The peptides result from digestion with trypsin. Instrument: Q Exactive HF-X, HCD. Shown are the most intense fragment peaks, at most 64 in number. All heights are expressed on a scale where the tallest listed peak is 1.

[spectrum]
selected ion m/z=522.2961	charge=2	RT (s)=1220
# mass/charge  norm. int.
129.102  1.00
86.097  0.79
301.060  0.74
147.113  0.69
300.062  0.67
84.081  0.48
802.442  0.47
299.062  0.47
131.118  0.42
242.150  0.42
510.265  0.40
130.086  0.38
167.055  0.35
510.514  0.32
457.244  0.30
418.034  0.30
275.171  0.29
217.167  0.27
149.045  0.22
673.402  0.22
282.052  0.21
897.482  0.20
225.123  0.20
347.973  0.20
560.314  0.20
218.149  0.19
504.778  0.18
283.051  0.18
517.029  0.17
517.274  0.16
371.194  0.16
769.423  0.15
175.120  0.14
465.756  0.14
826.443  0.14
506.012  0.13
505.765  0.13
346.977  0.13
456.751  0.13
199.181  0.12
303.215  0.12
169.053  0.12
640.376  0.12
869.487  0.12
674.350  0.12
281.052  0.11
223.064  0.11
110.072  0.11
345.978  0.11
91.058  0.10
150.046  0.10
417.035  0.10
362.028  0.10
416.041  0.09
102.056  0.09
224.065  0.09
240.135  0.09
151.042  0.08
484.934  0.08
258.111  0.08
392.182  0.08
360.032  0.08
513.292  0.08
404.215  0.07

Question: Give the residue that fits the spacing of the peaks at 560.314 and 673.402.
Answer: Here the gap is 113.088, a match for leucine or isoleucine (L/I) with its residue mass of 113.084.

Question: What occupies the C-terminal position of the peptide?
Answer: K (lysine).

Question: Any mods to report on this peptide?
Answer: No modifications to list.

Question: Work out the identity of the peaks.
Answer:
y1+ +K 147.113
y2+ +R 303.215
y4+ +QE 560.314
y5+ +I 673.402
y6+ +E 802.442
y7++ +Q 465.756
b2+ +LQ 242.150
b3+ +E 371.194
b7+ 897.482
y1-H2O+ 129.102
y1-NH3+ 130.086
y7-H2O++ 456.751
y7-NH3++ 457.244
b2-NH3+ 225.123
a7+ 869.487
p-H2O++ 513.292
Imm-K-NH3 84.081
Imm-L/I 86.097
Imm-E 102.056

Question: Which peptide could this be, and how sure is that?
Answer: LQEIQERK, very strong